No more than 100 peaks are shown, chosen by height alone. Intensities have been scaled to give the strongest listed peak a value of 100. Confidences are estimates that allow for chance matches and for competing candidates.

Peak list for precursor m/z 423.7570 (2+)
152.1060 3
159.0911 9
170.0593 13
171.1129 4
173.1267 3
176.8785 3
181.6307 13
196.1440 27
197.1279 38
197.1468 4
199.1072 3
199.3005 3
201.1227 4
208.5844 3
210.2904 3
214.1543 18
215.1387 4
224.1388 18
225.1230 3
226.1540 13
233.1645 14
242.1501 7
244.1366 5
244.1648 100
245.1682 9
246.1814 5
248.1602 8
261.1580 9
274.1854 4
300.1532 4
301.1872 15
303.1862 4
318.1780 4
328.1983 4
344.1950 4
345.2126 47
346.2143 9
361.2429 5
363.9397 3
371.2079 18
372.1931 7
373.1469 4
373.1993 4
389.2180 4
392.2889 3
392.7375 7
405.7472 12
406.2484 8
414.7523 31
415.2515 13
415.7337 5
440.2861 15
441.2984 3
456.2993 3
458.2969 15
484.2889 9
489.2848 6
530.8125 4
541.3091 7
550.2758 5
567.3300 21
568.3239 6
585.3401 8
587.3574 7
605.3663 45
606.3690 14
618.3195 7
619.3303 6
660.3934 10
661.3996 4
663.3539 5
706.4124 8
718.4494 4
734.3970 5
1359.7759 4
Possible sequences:
  QLFLTPK, 99%
Molecular formula: C41H67N9O10
Calculated monoisotopic mass: 845.5011 Da
Precursor mass error: -1.9 ppm
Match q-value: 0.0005
Organism: Saccharomyces cerevisiae
Measured neutral mass: 845.499 Da
Annotation: TP-CO internal at 171.11; LT-H2O internal at 197.13; TP internal at 199.11; a2 at 214.15; LT internal at 215.14; b2-H2O at 224.14; b2-NH3 at 225.12; y2-H2O at 226.15; LF-CO internal at 233.16; b2 at 242.15; y2 at 244.16; y2 13C at 245.17; LF internal at 261.16; y5 2+ at 303.19; y3 at 345.21; y3 13C at 346.21; b3-H2O at 371.21; b3-NH3 at 372.19; b3-NH3 13C at 373.20; b3 at 389.22; parent-H2O 2+ at 414.75; parent-H2O 2+ 13C at 415.25; y4-H2O at 440.29; y4 at 458.30; b4-H2O at 484.29; b5-H2O at 585.34; y5-H2O at 587.36; y5 at 605.37; y5 13C at 606.37; y6 at 718.45

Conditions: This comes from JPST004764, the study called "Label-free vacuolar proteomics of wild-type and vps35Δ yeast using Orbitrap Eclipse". The sample was prepared from Saccharomyces cerevisiae. Conditions of this sample: strain: BY4741; material: isolated vacuoles; genotype: wild type; time: stationary phase. Protease used: trypsin. Which instrument and fragmentation? Orbitrap Eclipse and HCD.